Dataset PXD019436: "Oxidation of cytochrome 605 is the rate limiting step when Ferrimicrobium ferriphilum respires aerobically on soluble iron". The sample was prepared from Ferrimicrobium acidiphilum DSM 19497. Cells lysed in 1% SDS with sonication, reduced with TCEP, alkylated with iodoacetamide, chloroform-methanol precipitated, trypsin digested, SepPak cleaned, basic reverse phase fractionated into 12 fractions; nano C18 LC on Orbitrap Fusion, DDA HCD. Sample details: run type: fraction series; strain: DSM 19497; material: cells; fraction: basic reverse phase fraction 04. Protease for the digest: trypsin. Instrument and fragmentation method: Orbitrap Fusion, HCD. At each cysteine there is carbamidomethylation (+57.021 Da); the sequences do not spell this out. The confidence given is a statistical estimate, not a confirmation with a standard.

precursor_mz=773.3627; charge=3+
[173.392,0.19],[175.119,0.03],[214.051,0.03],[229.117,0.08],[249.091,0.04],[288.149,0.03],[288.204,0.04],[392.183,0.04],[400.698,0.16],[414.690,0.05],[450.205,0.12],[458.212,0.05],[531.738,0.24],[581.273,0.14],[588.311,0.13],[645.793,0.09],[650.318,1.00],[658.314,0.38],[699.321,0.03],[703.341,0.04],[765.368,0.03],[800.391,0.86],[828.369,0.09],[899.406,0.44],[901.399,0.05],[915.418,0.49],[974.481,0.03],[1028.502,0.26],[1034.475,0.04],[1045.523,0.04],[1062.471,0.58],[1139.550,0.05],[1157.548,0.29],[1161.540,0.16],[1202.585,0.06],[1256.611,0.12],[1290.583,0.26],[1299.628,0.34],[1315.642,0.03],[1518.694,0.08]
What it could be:
#1 RMPGAADEAYVEIDPDNGEIR	99%
Mods: none
Calculated monoisotopic mass: 2317.0645 Da
Error: +0.8 ppm
Explained intensity: 68%
Bond coverage: 13 of 20
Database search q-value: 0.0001
Source protein: Transcription termination/antitermination protein NusA (nusA, A0A0D8FWS4)
Protein positions: 40-60
Protein's organism: Ferrimicrobium acidiphilum
Order not shown by the fragments: R1-M2, P3-D7, N17-E19
Assignments:
[173.392,0.19] <unassigned>,[175.119,0.03] <y1>,[214.051,0.03] <unassigned>,[229.117,0.08] <int(VE)>,[249.091,0.04] <unassigned>,[288.149,0.03] <b2>,[288.204,0.04] <y2>,[392.183,0.04] <y7-NH3 2+>,[400.698,0.16] <y7 2+>,[414.690,0.05] <b8 2+>,[450.205,0.12] <b9 2+>,[458.212,0.05] <y8 2+>,[531.738,0.24] <b10 2+>,[581.273,0.14] <b11 2+>,[588.311,0.13] <y5>,[645.793,0.09] <b12 2+>,[650.318,1.00] <unassigned>,[658.314,0.38] <unassigned>,[699.321,0.03] <b7>,[703.341,0.04] <y6>,[765.368,0.03] <unassigned>,[800.391,0.86] <y7>,[828.369,0.09] <b8>,[899.406,0.44] <b9>,[901.399,0.05] <unassigned>,[915.418,0.49] <y8>,[974.481,0.03] <unassigned>,[1028.502,0.26] <y9>,[1034.475,0.04] <a10>,[1045.523,0.04] <unassigned>,[1062.471,0.58] <b10>,[1139.550,0.05] <unassigned>,[1157.548,0.29] <y10>,[1161.540,0.16] <b11>,[1202.585,0.06] <unassigned>,[1256.611,0.12] <y11>,[1290.583,0.26] <b12>,[1299.628,0.34] <unassigned>,[1315.642,0.03] <unassigned>,[1518.694,0.08] <b14>